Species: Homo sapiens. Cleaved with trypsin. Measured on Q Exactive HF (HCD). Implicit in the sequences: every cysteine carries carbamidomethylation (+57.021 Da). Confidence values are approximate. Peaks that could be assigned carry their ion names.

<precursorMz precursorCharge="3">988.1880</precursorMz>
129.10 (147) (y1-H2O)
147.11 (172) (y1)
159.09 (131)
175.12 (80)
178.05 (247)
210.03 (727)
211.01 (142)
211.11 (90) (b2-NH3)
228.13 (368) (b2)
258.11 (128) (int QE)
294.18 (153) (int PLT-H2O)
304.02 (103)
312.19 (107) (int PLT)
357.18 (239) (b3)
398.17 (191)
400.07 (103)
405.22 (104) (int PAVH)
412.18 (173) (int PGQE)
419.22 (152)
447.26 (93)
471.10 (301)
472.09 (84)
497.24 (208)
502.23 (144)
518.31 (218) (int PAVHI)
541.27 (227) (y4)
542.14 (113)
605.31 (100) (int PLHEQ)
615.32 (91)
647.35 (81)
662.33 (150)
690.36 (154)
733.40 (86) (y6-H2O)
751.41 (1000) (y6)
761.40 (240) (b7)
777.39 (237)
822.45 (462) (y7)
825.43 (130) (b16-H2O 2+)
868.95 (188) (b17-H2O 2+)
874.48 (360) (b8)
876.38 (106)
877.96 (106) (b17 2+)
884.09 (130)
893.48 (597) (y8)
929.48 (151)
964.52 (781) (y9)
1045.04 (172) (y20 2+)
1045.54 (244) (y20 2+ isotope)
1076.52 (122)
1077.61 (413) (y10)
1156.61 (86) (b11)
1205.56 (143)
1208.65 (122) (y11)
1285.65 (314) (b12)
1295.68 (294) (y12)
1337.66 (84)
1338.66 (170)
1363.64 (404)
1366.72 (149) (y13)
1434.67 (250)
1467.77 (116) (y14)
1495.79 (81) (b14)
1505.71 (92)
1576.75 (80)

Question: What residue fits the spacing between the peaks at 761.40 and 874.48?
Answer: Spacing 113.08 -> leucine or isoleucine (L/I), residue mass 113.08.

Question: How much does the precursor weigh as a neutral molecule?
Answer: Using (m/z − 1.00728) × 3, the mass is 2961.542 Da.

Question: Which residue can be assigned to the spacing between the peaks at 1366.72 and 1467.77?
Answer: The gap comes to 101.05. The residue that fits is threonine (T), residue mass 101.05.

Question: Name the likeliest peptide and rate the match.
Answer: VQEPAVHIPGQEPLTASMLAAAPLHEQK (99%)

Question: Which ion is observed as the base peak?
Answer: That peak, m/z 751.41, is y6: the last 6 residues (PLHEQK), charge 1+.

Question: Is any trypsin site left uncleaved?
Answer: Missed cleavages: none.

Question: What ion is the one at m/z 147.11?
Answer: The peak at m/z 147.11 is y1: the last residue (K), charge 1+.